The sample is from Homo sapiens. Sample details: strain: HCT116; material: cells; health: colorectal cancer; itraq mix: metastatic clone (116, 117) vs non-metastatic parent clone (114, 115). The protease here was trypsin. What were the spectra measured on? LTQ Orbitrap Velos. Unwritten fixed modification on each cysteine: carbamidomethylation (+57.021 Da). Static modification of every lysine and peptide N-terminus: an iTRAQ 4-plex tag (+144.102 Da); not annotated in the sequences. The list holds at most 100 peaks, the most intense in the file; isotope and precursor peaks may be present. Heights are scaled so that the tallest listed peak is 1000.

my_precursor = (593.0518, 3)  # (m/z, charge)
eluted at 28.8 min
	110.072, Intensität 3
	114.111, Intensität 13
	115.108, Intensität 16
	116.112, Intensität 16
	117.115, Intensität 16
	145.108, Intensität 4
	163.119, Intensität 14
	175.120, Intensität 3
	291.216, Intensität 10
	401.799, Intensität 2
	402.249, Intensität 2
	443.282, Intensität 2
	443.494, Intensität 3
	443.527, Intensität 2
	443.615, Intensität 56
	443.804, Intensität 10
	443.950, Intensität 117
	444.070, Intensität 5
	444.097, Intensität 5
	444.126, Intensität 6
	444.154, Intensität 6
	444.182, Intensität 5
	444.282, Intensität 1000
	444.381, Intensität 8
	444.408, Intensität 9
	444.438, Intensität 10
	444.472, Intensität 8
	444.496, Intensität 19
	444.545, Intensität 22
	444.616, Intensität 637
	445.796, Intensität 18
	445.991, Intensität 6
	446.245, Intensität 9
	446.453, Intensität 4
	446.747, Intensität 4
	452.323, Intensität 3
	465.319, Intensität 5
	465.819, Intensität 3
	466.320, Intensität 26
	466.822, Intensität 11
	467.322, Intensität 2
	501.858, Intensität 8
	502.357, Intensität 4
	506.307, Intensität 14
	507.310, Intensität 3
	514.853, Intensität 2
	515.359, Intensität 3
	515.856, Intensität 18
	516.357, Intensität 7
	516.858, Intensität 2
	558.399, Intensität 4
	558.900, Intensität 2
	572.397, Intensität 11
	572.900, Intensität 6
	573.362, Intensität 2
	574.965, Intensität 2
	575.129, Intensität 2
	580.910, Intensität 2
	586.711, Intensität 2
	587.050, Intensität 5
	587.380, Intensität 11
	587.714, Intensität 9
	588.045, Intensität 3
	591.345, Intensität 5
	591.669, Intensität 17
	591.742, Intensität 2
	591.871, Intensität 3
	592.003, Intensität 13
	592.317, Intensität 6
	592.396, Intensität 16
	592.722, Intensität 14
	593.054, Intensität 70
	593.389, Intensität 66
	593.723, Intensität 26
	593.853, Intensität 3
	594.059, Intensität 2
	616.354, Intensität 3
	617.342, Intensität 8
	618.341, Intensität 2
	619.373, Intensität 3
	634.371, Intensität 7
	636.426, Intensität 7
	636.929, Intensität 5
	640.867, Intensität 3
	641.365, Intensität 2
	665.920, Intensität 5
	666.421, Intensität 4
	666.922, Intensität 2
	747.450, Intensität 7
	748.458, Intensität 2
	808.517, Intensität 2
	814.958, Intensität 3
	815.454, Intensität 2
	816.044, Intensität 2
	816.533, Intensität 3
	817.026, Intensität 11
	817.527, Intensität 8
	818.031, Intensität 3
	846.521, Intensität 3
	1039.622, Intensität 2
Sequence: KKLEVLQSQK 90%
Theoretical neutral mass: 1776.1320 Da
Precursor error: +0.9 ppm
Protein: Tyrosine-protein phosphatase non-receptor type 6 (PTPN6, P29350)
Position in protein: 521-530
Stretches of unproven order: K1-L3, S8-Q9
Peak assignments:
m/z 291.216: y1 +K
m/z 506.307: y3 +SQ
m/z 634.371: y4 +Q
m/z 747.450: y5 +L
m/z 846.521: y6 +V
m/z 401.799: b3(2+) +KKL
m/z 466.320: b4(2+) +E
m/z 515.856: b5(2+) +V
m/z 572.397: b6(2+) +L
m/z 636.426: b7(2+) +Q
m/z 402.249: y2-17
m/z 616.354: y4-18
m/z 617.342: y4-17
m/z 587.050: precursor-18(3+)
m/z 587.380: precursor-17(3+)
m/z 593.054: precursor(3+)
m/z 114.111: reporter ion
m/z 115.108: reporter ion
m/z 116.112: reporter ion
m/z 117.115: reporter ion
m/z 466.822: b4(2+)+i
m/z 467.322: b4(2+)+2i
m/z 507.310: y3+i
m/z 516.357: b5(2+)+i
m/z 516.858: b5(2+)+2i
m/z 572.900: b6(2+)+i
m/z 587.714: precursor-17(3+)+i
m/z 588.045: precursor-17(3+)+2i
m/z 593.389: precursor(3+)+i
m/z 593.723: precursor(3+)+2i
m/z 594.059: precursor(3+)+3i
m/z 618.341: y4-17+i
m/z 636.929: b7(2+)+i
m/z 748.458: y5+i